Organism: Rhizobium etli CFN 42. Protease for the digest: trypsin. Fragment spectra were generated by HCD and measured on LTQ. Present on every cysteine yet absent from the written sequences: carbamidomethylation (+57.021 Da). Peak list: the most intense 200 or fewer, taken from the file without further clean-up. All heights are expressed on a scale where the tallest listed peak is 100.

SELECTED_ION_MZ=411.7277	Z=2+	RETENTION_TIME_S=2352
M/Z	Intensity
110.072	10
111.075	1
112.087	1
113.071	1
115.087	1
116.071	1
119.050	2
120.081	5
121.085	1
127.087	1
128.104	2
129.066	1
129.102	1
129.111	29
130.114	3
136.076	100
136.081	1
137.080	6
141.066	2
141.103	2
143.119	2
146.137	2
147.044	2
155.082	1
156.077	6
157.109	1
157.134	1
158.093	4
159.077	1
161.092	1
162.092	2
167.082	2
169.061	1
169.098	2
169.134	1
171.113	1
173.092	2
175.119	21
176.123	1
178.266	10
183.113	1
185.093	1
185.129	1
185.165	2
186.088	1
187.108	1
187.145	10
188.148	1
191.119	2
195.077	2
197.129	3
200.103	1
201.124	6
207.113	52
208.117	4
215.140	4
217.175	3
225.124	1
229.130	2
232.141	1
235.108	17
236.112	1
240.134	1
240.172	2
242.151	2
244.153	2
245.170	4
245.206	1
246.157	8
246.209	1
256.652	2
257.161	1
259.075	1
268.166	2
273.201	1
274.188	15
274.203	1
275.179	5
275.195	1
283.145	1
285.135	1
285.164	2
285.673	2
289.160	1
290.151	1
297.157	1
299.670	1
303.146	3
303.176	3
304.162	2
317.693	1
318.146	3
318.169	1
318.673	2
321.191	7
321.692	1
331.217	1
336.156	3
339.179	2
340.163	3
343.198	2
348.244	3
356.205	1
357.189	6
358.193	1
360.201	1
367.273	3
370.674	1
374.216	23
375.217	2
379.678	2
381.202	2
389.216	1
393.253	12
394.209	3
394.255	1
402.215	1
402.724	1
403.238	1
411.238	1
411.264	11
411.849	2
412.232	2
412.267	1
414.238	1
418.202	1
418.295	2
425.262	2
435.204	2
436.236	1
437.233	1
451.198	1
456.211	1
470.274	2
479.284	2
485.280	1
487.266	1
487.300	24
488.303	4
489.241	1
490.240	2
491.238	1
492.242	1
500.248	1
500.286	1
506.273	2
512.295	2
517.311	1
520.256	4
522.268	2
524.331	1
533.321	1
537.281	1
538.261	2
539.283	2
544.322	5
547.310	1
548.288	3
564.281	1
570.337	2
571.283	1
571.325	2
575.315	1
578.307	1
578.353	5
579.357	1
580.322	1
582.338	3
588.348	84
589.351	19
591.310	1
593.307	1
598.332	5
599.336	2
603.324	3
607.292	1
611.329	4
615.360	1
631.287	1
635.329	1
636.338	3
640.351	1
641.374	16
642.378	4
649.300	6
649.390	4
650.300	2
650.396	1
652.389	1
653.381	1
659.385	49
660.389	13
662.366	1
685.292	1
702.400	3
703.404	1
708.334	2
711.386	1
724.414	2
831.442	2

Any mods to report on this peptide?
No, none to report.

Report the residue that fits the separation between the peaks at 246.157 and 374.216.
Between the peaks lies a gap of 128.059, matching glutamine (Q), for which the residue mass is 128.059.

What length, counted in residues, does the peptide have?
Residue count: 7.

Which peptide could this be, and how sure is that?
YATLQAR, 0.99

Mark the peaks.
175.12 -> y_1 | 246.16 -> y_2 | 374.22 -> y_3 | 487.30 -> y_4 | 244.15 -> y_4++ | 588.35 -> y_5 | 659.39 -> y_6 | 235.11 -> b_2 | 336.16 -> b_3 | 157.11 -> y_1-H2O | 158.09 -> y_1-NH3 | 229.13 -> y_2-NH3 | 356.21 -> y_3-H2O | 357.19 -> y_3-NH3 | 470.27 -> y_4-NH3 | 570.34 -> y_5-H2O | 571.33 -> y_5-NH3 | 285.67 -> y_5-H2O++ | 641.37 -> y_6-H2O | 321.19 -> y_6-H2O++ | 318.15 -> b_3-H2O | 207.11 -> a_2 | 402.72 -> precursor-H2O++ | 155.08 -> internal AT-H2O | 173.09 -> internal AT | 187.15 -> internal TL-CO | 197.13 -> internal TL-H2O | 200.10 -> internal QA | 215.14 -> internal TL | 242.15 -> internal LQ | 343.20 -> internal TLQ | 414.24 -> internal ATLQ | 112.09 -> Imm-R-NH3 | 136.08 -> Imm-Y | 137.08 -> Imm-Y iso1 | 176.12 -> y_1 iso1 | 188.15 -> internal TL-CO iso1 | 208.12 -> a_2 iso1 | 236.11 -> b_2 iso1 | 321.69 -> y_6-H2O++ iso1 | 358.19 -> y_3-NH3 iso1 | 375.22 -> y_3 iso1 | 488.30 -> y_4 iso1 | 589.35 -> y_5 iso1 | 642.38 -> y_6-H2O iso1 | 660.39 -> y_6 iso1

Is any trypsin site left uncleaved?
No missed cleavages.

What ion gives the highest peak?
The peak at m/z 136.076 is assigned to Imm-Y, which represents the immonium ion of tyrosine.